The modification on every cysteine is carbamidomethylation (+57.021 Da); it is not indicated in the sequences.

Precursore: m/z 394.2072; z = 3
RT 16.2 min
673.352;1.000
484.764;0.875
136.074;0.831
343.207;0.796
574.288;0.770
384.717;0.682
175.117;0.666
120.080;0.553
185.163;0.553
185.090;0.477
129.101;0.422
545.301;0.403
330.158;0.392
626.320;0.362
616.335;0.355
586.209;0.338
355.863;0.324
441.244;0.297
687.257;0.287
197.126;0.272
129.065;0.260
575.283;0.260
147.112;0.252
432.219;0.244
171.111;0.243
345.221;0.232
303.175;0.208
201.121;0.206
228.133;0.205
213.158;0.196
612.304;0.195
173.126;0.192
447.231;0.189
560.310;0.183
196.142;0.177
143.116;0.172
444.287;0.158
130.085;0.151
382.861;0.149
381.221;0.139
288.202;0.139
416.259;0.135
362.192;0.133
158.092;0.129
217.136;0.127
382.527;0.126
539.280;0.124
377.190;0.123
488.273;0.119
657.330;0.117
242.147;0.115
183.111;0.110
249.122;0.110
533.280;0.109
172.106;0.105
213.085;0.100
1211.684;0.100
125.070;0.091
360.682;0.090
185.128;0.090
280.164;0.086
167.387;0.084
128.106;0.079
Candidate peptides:
1) DPSLRPGDPAR (confidence 99%)
Mods: none
Elemental formula: C49H81N17O17
Mass error: +0.1 ppm
Bond coverage: 7 of 10
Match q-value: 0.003
Source protein: E3 ubiquitin-protein ligase Jade-2 (JADE2, Q9NQC1)
Neutral mass: 1179.600 Da
Annotated peaks:
- y1-NH3, 158.092
- y3++, 172.106
- y1, 175.117
- a2, 185.090
- b2, 213.085
- y5-H2O++, 249.122
- y3, 343.207
- y10+++, 355.863
- b7++, 362.192
- y8++, 441.244
- y9++, 484.764
- y10++, 533.280
- y6, 612.304

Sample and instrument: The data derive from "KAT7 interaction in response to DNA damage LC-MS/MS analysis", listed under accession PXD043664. The sample derives from Homo sapiens. HCT116 treated with or without etoposide (40 µM, 8 h); KAT7 immunoprecipitated with a specific antibody, gel electrophoresis, digestion; EASY-nLC 1000 nanoLC, NSI, data-dependent MS/MS on Orbitrap; PSM FDR 1%. The sample: strain: HCT116; material: cells, KAT7 immunoprecipitate; extract: anti-KAT7 immunoprecipitation. Digestion enzyme: trypsin. MS/MS on Orbitrap Exploris 480, fragmentation by HCD.